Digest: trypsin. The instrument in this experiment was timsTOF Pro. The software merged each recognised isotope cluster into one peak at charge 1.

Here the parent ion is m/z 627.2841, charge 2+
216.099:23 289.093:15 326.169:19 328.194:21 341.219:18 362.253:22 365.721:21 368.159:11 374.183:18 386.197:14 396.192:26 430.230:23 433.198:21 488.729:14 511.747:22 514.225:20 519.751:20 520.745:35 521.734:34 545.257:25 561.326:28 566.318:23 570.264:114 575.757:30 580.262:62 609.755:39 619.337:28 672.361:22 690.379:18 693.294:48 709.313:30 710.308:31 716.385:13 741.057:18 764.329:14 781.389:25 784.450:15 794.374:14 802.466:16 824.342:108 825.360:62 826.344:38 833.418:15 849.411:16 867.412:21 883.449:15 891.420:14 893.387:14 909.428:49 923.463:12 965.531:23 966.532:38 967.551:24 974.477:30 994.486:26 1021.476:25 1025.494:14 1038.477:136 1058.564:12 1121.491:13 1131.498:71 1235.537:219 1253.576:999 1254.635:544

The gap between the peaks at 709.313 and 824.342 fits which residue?
Difference 115.029, in line with aspartate (D) (residue mass 115.027).

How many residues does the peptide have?
9 residues in total.

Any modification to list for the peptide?
Yes, hydroxyisobutyrylation on K3.

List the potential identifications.
NTK[+86.0368]DEFEER (very likely)

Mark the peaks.
216.099 b(2), 430.230 b(3), 433.198 y(3), 519.751 y(7)++, 545.257 b(4), 570.264 y(8)++, 580.262 y(4), 709.313 y(5), 824.342 y(6), 1038.477 y(7), 1121.491 y(8)-H2O

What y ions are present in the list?
y3, y4, y5, y6, y7 and y8.

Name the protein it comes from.
Eukaryotic translation initiation factor 5B (Eif5b, Q05D44), residues 778 to 786.